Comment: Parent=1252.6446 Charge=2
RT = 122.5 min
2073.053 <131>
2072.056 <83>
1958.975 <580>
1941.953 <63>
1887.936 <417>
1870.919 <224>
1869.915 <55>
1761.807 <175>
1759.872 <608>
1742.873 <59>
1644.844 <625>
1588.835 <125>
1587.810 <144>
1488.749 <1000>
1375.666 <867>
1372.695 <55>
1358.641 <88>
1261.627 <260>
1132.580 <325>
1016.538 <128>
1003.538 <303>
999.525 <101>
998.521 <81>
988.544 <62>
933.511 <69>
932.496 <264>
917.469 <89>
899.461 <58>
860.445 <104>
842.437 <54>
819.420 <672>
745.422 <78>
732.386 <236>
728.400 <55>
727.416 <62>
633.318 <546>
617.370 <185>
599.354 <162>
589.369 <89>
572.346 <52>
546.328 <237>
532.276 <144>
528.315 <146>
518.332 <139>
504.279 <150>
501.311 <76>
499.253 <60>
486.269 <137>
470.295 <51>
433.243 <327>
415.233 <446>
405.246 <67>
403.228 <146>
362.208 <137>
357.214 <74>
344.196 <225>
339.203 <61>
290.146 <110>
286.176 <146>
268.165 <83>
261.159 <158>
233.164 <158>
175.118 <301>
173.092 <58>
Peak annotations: 175.118 -> y1 +R; 290.146 -> y2 +D; 403.228 -> y3 +L; 532.276 -> y4 +E; 633.318 -> y5 +T; 732.386 -> y6 +V; 819.420 -> y7 +S; 932.496 -> y8 +L; 1003.538 -> y9 +A; 1132.580 -> y10 +E; 1261.627 -> y11 +E; 1375.666 -> y12 +N; 1488.749 -> y13 +I; 1587.810 -> y14 +V; 1644.844 -> y15 +G; 1759.872 -> y16 +D; 1887.936 -> y17 +Q; 1958.975 -> y18 +A; 2072.056 -> y19 +L; 261.159 -> b2 +FL; 362.208 -> b3 +T; 433.243 -> b4 +A; 546.328 -> b5 +L; 617.370 -> b6 +A; 745.422 -> b7 +Q; 860.445 -> b8 +D; 917.469 -> b9 +G; 1016.538 -> b10 +V; 1372.695 -> b13 +INE; 1358.641 -> y12-NH3; 1869.915 -> y17-H2O; 1941.953 -> y18-NH3; 344.196 -> b3-H2O; 415.233 -> b4-H2O; 528.315 -> b5-H2O; 599.354 -> b6-H2O; 727.416 -> b7-H2O; 728.400 -> b7-NH3; 842.437 -> b8-H2O; 899.461 -> b9-H2O; 998.521 -> b10-H2O; 233.164 -> a2; 405.246 -> a4; 518.332 -> a5; 589.369 -> a6; 988.544 -> a10; 173.092 -> internal TA; 268.165 -> internal LTA-H2O; 286.176 -> internal LTA; 357.214 -> internal TALA; 999.525 -> b10-H2O isotope; 2073.053 -> y19 isotope
Best hit: FLTALAQDGVINEEALSVTELDR
Confidence in the match: 99%
Calculated monoisotopic mass: 2503.2806 Da | Mass error: -2.4 ppm | Backbone bonds with an ion: 21 of 22 | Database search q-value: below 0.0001 | Neutral mass: 2503.275 Da

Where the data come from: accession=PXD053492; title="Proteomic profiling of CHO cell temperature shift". The biological material was derived from Cricetulus griseus. The sample: strain: CHO-K1 (monoclonal antibody producing); material: cells; medium: SFM-II; treatment: temperature shift to 31 °C. For digestion, trypsin was used. Fragment spectra were generated by HCD and measured on Orbitrap Eclipse.